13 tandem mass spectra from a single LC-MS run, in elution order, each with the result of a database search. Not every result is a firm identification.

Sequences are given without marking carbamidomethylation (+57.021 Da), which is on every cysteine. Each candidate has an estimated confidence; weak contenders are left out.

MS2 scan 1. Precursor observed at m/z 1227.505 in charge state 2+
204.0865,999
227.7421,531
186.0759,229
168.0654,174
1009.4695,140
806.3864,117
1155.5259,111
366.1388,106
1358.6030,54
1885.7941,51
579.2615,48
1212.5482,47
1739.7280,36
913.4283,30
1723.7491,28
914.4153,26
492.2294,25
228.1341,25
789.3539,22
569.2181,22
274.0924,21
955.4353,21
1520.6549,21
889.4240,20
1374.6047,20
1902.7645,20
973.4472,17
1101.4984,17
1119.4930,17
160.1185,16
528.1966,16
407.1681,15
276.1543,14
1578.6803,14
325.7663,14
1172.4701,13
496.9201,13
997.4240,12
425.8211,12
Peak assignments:
276.1543,y2 +EK
492.2294,y4 +SE
579.2615,y5 +S
228.1341,b2 +NI
168.0654,HexNAc-2H2O
186.0759,HexNAc-H2O
204.0865,HexNAc
366.1388,HexHexNAc
528.1966,Hex2HexNAc
806.3864,Y0
1009.4695,Y1
1155.5259,Y1+Fuc
1212.5482,Y2
1358.6030,Y2+Fuc
1374.6047,Y3
Suggested sequence: N[Glycan:HexNAc5Hex3Fuc1]ISSEEK, probability 90%
Modifications: an N-glycan of composition HexNAc5Hex3Fuc1 on N1; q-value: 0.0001; Observed mass: 2452.995 Da

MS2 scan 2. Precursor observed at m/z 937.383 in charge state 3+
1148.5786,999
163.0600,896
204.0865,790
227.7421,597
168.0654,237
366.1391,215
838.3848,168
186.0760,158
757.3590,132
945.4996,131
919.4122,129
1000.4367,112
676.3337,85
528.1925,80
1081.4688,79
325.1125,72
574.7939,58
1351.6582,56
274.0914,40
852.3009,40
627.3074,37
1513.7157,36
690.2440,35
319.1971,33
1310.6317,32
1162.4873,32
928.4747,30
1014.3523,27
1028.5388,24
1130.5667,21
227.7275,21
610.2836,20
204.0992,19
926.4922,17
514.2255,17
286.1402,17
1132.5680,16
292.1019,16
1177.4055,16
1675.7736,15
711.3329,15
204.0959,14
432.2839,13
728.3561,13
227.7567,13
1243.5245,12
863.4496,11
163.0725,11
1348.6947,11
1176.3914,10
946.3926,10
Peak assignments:
319.1971,y3 +TAK
432.2839,y4 +I
286.1402,b3 +DAV
514.2255,b5 +NN
627.3074,b6 +I
728.3561,b7 +T
610.2836,b6-NH3
711.3329,b7-NH3
168.0654,HexNAc-2H2O
186.0760,HexNAc-H2O
204.0865,HexNAc
366.1391,HexHexNAc
528.1925,Hex2HexNAc
574.7939,Y1++
676.3337,Y2++
757.3590,Y3++
838.3848,Y4++
919.4122,Y5++
945.4996,Y0
1148.5786,Y1
1351.6582,Y2
1513.7157,Y3
1675.7736,Y4
Suggested sequence: DAVNNITAK, glycosylated (about 1865 Da of glycan, composition uncertain), probability 90%
Observed mass: 2809.127 Da

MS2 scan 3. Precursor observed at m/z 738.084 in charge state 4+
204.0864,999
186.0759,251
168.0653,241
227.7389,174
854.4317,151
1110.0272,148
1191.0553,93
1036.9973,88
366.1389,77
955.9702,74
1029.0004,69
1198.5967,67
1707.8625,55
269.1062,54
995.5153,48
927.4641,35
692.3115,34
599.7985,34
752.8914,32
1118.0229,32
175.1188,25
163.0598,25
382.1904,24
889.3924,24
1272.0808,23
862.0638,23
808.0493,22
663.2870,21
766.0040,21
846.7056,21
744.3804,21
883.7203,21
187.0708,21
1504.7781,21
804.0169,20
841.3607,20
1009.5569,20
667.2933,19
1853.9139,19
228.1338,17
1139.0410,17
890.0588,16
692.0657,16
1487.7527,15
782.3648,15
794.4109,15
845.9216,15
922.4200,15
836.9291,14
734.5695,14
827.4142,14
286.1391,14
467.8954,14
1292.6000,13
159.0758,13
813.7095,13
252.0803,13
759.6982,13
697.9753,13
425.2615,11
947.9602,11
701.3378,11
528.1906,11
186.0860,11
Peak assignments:
175.1188,y1 +R
425.2615,y3 +LH
1009.5569,y9
269.1062,b2 +MH
382.1904,b3 +L
168.0653,HexNAc-2H2O
186.0759,HexNAc-H2O
204.0864,HexNAc
366.1389,HexHexNAc
528.1906,Hex2HexNAc
752.8914,Y0++
854.4317,Y1++
927.4641,Y1+Fuc++
955.9702,Y2++
1029.0004,Y2+Fuc++
1036.9973,Y3++
1118.0229,Y4++
1504.7781,Y0
1707.8625,Y1
1853.9139,Y1+Fuc
228.1338,int(LN)
Suggested sequence: MHLN[Glycan:HexNAc4Hex3Fuc1]GSNVQVLHR, probability 90%
Modifications: an N-glycan of composition HexNAc4Hex3Fuc1 on N4; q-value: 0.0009; Observed mass: 2948.307 Da

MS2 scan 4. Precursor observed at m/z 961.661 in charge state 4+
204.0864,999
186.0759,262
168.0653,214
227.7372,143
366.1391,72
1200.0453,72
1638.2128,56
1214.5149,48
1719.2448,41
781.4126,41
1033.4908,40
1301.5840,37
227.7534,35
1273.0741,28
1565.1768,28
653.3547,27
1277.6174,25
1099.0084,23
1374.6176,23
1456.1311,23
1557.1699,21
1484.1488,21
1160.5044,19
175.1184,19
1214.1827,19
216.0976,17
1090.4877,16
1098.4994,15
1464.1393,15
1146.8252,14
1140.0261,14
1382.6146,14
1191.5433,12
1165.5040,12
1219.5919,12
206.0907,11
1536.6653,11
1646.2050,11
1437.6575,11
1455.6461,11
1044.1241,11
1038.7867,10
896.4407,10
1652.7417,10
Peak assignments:
175.1184,y1 +R
653.3547,y5
781.4126,y6 +Q
896.4407,y7 +D
1033.4908,y8 +H
1277.6174,y10 +PF
1437.6575,y11 +C
1652.7417,y13 +TN
216.0976,b2 +SQ
168.0653,HexNAc-2H2O
186.0759,HexNAc-H2O
204.0864,HexNAc
366.1391,HexHexNAc
1098.4994,Y0++
1200.0453,Y1++
1273.0741,Y1+Fuc++
1301.5840,Y2++
1374.6176,Y2+Fuc++
1382.6146,Y3++
1099.0084,Y0++ iso1
Suggested sequence: SQTN[Glycan:HexNAc5Hex3Fuc1]LTNCPFHDQPHLMR, probability 90%
Modifications: an N-glycan of composition HexNAc5Hex3Fuc1 on N4; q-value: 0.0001; Observed mass: 3842.615 Da

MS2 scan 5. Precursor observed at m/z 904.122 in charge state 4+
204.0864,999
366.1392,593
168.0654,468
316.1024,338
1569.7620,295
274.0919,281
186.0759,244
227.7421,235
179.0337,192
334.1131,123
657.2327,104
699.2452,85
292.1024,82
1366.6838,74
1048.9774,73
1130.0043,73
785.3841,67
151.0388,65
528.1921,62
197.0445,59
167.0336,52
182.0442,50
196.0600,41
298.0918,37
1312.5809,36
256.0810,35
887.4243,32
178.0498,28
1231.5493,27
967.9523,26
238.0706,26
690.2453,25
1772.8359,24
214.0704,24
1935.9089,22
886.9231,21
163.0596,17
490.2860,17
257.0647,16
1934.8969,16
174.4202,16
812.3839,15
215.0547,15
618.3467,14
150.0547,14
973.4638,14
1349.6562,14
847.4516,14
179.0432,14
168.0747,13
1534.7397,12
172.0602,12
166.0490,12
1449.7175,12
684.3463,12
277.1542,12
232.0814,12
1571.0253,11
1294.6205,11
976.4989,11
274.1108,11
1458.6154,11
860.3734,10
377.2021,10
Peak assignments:
377.2021,y3 +TEK
490.2860,y4 +L
618.3467,y5 +Q
847.4516,y7 +TQ
976.4989,y8 +E
277.1542,b2 +YL
860.3734,b7-NH3
973.4638,b8-NH3
168.0654,HexNAc-2H2O
186.0759,HexNAc-H2O
204.0864,HexNAc
274.0919,NeuAc-H2O
292.1024,NeuAc
366.1392,HexHexNAc
528.1921,Hex2HexNAc
657.2327,HexHexNAcNeuAc
785.3841,Y1++
886.9231,Y2++
967.9523,Y3++
1048.9774,Y4++
1130.0043,Y5++
1366.6838,Y0
1569.7620,Y1
1772.8359,Y2
1934.8969,Y3
887.4243,Y2++ iso1
1935.9089,Y3 iso1
Suggested sequence: YLN[Glycan:HexNAc5Hex4NeuAc2]ETQQLTEK isolated at M+1, probability 90%
Modifications: an N-glycan of composition HexNAc5Hex4NeuAc2 on N3; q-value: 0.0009; Observed mass: 3612.459 Da (M+1 peak)

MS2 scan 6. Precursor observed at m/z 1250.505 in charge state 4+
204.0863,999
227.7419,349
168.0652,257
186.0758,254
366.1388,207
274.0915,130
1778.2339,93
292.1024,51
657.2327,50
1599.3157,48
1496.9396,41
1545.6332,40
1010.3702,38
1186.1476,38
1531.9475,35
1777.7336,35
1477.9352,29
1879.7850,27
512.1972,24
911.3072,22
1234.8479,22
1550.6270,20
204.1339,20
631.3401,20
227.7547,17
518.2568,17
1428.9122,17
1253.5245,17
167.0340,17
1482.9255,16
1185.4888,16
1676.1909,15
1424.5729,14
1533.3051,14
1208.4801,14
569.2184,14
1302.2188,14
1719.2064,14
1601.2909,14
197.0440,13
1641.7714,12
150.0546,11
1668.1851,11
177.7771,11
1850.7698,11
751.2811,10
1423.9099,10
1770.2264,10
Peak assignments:
204.1339,y2 +GK
518.2568,y5 +QAD
631.3401,y6 +L
751.2811,b6
911.3072,b7 +C
1010.3702,b8 +V
1208.4801,b10 +PT
168.0652,HexNAc-2H2O
186.0758,HexNAc-H2O
204.0863,HexNAc
366.1388,HexHexNAc
512.1972,HexHexNAcFuc
1185.4888,Y1+++
1676.1909,Y0++
1777.7336,Y1++
1850.7698,Y1+Fuc++
1778.2339,Y1++ iso1
Suggested sequence: MGCQHHCVPTPSGPTCYCNNSFQLQADGK, glycosylated (about 1648 Da of glycan, composition uncertain), probability 90%
Observed mass: 4997.991 Da

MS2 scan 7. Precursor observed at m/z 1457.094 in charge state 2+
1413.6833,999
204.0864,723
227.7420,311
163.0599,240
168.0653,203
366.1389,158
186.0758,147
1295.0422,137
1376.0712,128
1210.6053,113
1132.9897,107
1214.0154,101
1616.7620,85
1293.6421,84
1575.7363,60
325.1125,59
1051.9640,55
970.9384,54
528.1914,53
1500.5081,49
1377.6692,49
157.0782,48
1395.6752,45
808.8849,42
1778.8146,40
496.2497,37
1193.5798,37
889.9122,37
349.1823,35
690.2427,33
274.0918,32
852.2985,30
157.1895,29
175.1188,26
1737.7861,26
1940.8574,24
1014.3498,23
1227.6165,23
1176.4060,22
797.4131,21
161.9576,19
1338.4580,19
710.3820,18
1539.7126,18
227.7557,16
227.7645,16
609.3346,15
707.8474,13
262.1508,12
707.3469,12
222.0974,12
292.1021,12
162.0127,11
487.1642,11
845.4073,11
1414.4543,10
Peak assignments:
175.1188,y1 +R
262.1508,y2 +S
349.1823,y3 +S
496.2497,y4 +F
609.3346,y5 +L
710.3820,y6 +T
797.4131,y7 +S
845.4073,b8-NH3
168.0653,HexNAc-2H2O
186.0758,HexNAc-H2O
204.0864,HexNAc
366.1389,HexHexNAc
528.1914,Hex2HexNAc
707.3469,Y1++
808.8849,Y2++
889.9122,Y3++
970.9384,Y4++
1051.9640,Y5++
1210.6053,Y0
1413.6833,Y1
1616.7620,Y2
1778.8146,Y3
1940.8574,Y4
707.8474,Y1++ iso1
Suggested sequence: GELNSTLFSSR plus an N-glycan near 1703 Da; its composition is open, probability 90%
Observed mass: 2912.173 Da

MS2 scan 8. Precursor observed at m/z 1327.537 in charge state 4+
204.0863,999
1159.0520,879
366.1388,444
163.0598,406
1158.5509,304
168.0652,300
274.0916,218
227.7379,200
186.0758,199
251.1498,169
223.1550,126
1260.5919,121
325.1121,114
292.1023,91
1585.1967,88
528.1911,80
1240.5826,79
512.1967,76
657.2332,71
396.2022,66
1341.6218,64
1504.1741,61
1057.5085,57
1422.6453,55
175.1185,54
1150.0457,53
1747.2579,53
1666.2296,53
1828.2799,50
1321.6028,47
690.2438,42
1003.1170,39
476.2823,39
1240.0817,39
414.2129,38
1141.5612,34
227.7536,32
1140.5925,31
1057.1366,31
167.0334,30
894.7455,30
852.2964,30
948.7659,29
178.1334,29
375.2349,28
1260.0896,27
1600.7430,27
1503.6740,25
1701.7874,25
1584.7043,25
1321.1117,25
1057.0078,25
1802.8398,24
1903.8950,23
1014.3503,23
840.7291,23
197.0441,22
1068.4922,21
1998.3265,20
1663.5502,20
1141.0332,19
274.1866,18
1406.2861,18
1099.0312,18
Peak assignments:
175.1185,y1 +R
375.2349,y3 +SL
476.2823,y4 +T
251.1498,b2 +HL
414.2129,b3 +Y
396.2022,b3-H2O
223.1550,a2
168.0652,HexNAc-2H2O
186.0758,HexNAc-H2O
204.0863,HexNAc
274.0916,NeuAc-H2O
292.1023,NeuAc
366.1388,HexHexNAc
512.1967,HexHexNAcFuc
528.1911,Hex2HexNAc
657.2332,HexHexNAcNeuAc
1057.0078,Y0++
1158.5509,Y1++
1260.0896,Y2++
1057.5085,Y0++ iso1
Suggested sequence: HLYTTTGGETDFTNVTSLR plus an N-glycan near 3194 Da; its composition is open, probability 90%
Observed mass: 5306.119 Da

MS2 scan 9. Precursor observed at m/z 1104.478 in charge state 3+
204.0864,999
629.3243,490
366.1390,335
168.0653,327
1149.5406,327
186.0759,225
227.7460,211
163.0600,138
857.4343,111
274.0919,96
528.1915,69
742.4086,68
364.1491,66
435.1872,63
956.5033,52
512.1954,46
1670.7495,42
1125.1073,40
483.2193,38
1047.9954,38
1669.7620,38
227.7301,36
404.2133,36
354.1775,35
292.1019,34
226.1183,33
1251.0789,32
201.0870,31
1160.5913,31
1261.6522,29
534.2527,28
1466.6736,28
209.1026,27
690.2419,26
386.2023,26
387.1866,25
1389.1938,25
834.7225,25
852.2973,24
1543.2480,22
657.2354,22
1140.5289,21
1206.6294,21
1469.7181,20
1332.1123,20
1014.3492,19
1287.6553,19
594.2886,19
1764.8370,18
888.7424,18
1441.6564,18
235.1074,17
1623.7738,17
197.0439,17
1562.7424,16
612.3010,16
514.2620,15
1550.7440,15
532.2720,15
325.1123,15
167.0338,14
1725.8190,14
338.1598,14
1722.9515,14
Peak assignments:
404.2133,y3 +QEK
532.2720,y4 +Q
629.3243,y5 +P
742.4086,y6 +I
857.4343,y7 +D
956.5033,y8 +V
1160.5913,y10 +GF
201.0870,b2 +AE
364.1491,b3 +Y
435.1872,b4 +A
534.2527,b5 +V
1466.6736,b14
386.2023,y3-H2O
387.1866,y3-NH3
514.2620,y4-H2O
612.3010,y5-NH3
168.0653,HexNAc-2H2O
186.0759,HexNAc-H2O
204.0864,HexNAc
366.1390,HexHexNAc
528.1915,Hex2HexNAc
1047.9954,Y0++
1149.5406,Y1++
1251.0789,Y2++
1332.1123,Y3++
226.1183,int(PQ)
235.1074,int(YA)
354.1775,int(PQQ)
483.2193,int(PQQE)
Suggested sequence: AEYAVANDTGFVDIPQQEK with an N-glycan of about 1216 Da, composition not settled, probability 90%
Observed mass: 3310.412 Da

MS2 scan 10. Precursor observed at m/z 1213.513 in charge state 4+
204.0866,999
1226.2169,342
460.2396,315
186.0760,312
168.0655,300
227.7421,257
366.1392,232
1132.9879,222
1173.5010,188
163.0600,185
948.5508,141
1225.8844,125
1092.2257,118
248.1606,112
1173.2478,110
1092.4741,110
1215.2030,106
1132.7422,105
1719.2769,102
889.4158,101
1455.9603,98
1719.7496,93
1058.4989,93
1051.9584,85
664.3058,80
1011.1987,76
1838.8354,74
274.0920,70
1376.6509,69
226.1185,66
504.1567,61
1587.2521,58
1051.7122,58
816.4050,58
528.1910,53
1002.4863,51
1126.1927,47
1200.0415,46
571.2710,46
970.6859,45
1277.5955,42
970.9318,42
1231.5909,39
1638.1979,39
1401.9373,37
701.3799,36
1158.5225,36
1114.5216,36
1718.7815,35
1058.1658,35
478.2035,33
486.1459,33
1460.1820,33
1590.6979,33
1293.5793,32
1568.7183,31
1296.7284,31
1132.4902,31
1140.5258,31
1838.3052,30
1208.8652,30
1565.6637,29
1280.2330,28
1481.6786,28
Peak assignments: nothing assigned
Suggested sequence: no peptide assigned
Observed mass: 4850.023 Da

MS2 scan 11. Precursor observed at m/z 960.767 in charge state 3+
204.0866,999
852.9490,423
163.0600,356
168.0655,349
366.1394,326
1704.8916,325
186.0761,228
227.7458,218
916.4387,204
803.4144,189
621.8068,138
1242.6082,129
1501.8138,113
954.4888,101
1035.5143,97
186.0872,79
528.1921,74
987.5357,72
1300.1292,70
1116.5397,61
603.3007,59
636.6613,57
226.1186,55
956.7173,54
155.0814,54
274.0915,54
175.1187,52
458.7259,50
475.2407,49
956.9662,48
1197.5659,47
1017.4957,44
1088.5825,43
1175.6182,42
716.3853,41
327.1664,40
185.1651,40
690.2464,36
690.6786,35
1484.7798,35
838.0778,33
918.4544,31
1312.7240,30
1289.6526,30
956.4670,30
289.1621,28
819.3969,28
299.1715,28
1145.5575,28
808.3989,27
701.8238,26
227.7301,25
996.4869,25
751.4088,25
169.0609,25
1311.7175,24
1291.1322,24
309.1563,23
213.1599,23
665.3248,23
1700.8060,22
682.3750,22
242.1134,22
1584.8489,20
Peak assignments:
175.1187,y1 +R
289.1621,y2 +N
475.2407,y3 +W
603.3007,y4 +Q
716.3853,y5 +L
803.4144,y6 +S
987.5357,y8 +AI
1088.5825,y9 +T
1175.6182,y10 +S
1289.6526,y11 +N
213.1599,b2 +VL
682.3750,b7-NH3
185.1651,a2
168.0655,HexNAc-2H2O
186.0761,HexNAc-H2O
204.0866,HexNAc
366.1394,HexHexNAc
528.1921,Hex2HexNAc
636.6613,Y2+++
690.6786,Y3+++
751.4088,Y0++
852.9490,Y1++
954.4888,Y2++
1035.5143,Y3++
1116.5397,Y4++
1197.5659,Y5++
1501.8138,Y0
1704.8916,Y1
Suggested sequence: VLNSTAISLQWNR plus an N-glycan near 1378 Da; its composition is open, probability 90%
Observed mass: 2879.279 Da

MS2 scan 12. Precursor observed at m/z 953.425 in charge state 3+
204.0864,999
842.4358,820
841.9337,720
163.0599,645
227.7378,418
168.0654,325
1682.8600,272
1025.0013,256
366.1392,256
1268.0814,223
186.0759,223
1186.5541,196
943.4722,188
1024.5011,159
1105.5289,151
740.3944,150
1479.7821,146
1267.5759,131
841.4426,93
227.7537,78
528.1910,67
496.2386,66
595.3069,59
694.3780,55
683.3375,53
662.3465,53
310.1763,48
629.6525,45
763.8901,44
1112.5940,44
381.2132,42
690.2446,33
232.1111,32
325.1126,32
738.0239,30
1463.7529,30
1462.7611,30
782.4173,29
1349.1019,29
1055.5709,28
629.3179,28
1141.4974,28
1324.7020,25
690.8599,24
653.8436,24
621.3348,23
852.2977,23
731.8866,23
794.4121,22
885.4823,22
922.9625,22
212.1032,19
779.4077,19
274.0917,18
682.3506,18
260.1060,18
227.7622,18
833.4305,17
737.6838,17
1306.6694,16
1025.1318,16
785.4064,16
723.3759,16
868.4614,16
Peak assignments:
310.1763,y2 +YK
381.2132,y3 +A
496.2386,y4 +D
595.3069,y5 +V
694.3780,y6 +V
841.4426,y7 +F
1055.5709,y9 +TL
1112.5940,y10 +G
662.3465,y12++ +PN
690.8599,y13++ +G
885.4823,b9
1306.6694,y12-NH3
653.8436,y12-NH3++
682.3506,y13-NH3++
621.3348,b7-H2O
868.4614,b9-NH3
168.0654,HexNAc-2H2O
186.0759,HexNAc-H2O
204.0864,HexNAc
366.1392,HexHexNAc
528.1910,Hex2HexNAc
629.3179,Y2+++
683.3375,Y3+++
740.3944,Y0++
841.9337,Y1++
943.4722,Y2++
1024.5011,Y3++
1105.5289,Y4++
1186.5541,Y5++
1479.7821,Y0
1682.8600,Y1
212.1032,int(PN)
629.6525,Y2+++ iso1
842.4358,Y1++ iso1
1025.0013,Y3++ iso1
Suggested sequence: VGPN[Glycan:HexNAc2Hex6]GTLFVVDAYK, probability 90%
Modifications: an N-glycan of composition HexNAc2Hex6 on N4; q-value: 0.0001; Observed mass: 2857.253 Da

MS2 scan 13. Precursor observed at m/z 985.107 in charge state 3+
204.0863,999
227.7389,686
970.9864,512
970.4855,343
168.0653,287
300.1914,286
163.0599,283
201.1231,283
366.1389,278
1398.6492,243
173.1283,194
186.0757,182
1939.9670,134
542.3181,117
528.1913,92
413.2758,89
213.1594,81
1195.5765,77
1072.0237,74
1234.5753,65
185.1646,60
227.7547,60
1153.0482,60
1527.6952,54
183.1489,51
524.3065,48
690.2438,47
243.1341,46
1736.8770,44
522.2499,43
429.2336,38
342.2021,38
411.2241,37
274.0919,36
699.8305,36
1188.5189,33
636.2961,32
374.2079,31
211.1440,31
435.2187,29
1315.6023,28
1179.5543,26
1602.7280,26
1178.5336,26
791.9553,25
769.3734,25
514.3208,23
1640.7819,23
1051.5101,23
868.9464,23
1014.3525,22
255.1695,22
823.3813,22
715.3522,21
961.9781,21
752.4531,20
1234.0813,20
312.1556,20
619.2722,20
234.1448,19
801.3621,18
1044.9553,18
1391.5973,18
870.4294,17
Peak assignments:
234.1448,y2 +SK
435.2187,y4 +SN
522.2499,y5 +S
636.2961,y6 +N
1195.5765,y10
201.1231,b2 +SI
300.1914,b3 +V
413.2758,b4 +L
542.3181,b5 +E
752.4531,b7 +PI
619.2722,y6-NH3
524.3065,b5-H2O
173.1283,a2
514.3208,a5
168.0653,HexNAc-2H2O
186.0757,HexNAc-H2O
204.0863,HexNAc
366.1389,HexHexNAc
528.1913,Hex2HexNAc
868.9464,Y0++
970.4855,Y1++
1072.0237,Y2++
1153.0482,Y3++
1234.0813,Y4++
1736.8770,Y0
1939.9670,Y1
183.1489,int(PI-CO)
185.1646,int(IV-CO)
211.1440,int(PI)
213.1594,int(IV)
243.1341,int(LE)
342.2021,int(VLE)
374.2079,int(PIY)
970.9864,Y1++ iso1
Suggested sequence: SIVLEPIYWN[Glycan:HexNAc2Hex5]SSNSK, probability 90%
Modifications: an N-glycan of composition HexNAc2Hex5 on N10; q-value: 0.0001; Observed mass: 2952.299 Da

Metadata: The digesting enzyme was trypsin. Fragmented by HCD.